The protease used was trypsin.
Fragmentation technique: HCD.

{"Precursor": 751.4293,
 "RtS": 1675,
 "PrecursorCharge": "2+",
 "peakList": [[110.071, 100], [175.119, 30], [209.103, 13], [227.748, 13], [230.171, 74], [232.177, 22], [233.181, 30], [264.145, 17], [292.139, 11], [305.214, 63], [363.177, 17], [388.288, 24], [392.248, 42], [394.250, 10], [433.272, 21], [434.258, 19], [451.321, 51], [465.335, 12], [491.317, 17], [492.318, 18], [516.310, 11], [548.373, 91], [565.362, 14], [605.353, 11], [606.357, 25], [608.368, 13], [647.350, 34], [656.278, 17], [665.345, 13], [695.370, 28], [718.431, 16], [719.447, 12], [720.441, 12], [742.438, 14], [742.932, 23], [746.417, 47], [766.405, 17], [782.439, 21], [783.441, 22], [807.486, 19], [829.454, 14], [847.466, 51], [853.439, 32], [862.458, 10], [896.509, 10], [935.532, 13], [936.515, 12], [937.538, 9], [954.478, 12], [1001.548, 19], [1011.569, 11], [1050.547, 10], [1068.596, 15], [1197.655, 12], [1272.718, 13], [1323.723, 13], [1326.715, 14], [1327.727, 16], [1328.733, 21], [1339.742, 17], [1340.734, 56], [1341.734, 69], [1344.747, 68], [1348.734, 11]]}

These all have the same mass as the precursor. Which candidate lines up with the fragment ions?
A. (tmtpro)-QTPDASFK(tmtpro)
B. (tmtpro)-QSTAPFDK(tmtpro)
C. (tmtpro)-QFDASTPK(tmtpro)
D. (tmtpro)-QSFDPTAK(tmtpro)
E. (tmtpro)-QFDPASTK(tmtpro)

C, that is, (tmtpro)-QFDASTPK(tmtpro).

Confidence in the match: 98%
Fragment matches:
451.321  y(1)
548.373  y(2)
807.486  y(5)
433.272  b(1)
695.370  b(3)
766.405  b(4)
853.439  b(5)
954.478  b(6)
718.431  y(4)-18
305.214  tag ion